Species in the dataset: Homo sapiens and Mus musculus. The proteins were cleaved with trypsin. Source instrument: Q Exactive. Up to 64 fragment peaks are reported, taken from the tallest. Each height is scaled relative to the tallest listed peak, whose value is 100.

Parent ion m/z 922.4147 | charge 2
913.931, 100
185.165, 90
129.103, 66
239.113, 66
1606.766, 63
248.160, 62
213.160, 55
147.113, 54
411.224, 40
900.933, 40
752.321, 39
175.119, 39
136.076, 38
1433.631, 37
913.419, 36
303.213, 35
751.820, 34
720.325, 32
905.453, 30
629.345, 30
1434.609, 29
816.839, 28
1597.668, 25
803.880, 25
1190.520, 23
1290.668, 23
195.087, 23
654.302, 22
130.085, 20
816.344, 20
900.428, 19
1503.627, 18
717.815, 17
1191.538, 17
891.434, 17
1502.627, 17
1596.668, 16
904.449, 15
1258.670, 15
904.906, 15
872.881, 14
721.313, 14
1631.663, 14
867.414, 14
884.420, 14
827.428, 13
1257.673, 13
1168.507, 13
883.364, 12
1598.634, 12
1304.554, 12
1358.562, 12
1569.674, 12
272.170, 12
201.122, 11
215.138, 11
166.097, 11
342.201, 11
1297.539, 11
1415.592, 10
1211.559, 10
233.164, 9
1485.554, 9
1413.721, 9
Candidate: VIESGPDQLNDNEYTK plus a sodium ion in place of a proton (+21.982 Da), site not determined - very likely
Peak identities:
| m/z | ion |
|---|---|
| 129.10 | y1-H2O |
| 130.09 | y1-NH3 |
| 136.08 | Imm-Y |
| 147.11 | y1 |
| 185.17 | a2 |
| 213.16 | b2 |
| 248.16 | y2 |
| 342.20 | b3 |
| 411.22 | y3 |
| 654.30 | y5 |
| 720.33 | b7 |
| 751.82 | y13 2+ |
| 752.32 | y6-NH3 |
| 816.34 | y14 2+ |
| 816.84 | y14 2+ M+1 |
| 872.88 | y15 2+ |
| 883.36 | y7 |
| 913.42 | precursor-H2O 2+ |
| 1190.52 | b11 |
| 1304.55 | b12 |
| 1358.56 | y11 |
| 1415.59 | y12 |
| 1433.63 | b13 |
| 1502.63 | y13 |
| 1503.63 | y13 M+1 |
| 1596.67 | b14 |
| 1597.67 | b14 M+1 |
| 1631.66 | y14 |